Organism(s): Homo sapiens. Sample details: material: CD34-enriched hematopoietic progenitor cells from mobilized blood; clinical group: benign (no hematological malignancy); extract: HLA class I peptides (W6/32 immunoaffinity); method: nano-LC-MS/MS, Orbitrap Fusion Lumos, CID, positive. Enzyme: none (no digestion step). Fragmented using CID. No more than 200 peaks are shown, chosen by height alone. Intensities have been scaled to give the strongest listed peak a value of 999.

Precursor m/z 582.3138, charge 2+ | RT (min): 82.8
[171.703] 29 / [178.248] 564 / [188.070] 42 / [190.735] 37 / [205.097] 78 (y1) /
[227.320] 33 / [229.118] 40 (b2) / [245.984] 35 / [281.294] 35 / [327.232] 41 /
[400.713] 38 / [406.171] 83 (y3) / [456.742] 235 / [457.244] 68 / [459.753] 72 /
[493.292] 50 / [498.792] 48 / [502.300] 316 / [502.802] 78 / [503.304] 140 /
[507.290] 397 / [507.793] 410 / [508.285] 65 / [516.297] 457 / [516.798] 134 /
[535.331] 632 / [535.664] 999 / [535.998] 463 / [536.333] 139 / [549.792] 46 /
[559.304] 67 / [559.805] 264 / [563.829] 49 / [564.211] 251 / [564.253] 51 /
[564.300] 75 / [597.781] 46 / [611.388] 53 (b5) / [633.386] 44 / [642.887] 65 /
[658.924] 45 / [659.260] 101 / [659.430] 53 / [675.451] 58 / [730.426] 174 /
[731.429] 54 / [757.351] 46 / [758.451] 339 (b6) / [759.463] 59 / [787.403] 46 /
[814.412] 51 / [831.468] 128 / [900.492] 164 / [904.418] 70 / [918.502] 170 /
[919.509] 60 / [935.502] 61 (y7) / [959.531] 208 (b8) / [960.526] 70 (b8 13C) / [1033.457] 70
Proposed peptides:
1) VELRIFSNW, probability 90%
Modified residues: none
Theoretical neutral mass: 1162.6135 Da
Precursor mass error: -0.4 ppm
Explained intensity: 11%
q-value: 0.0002
Protein match: SUN domain-containing protein 1 (SUN1, O94901)
Organism: Homo sapiens
Observed mass: 1162.613 Da
Residues whose order the peaks leave open: V1-E2, L3-I5, S7-N8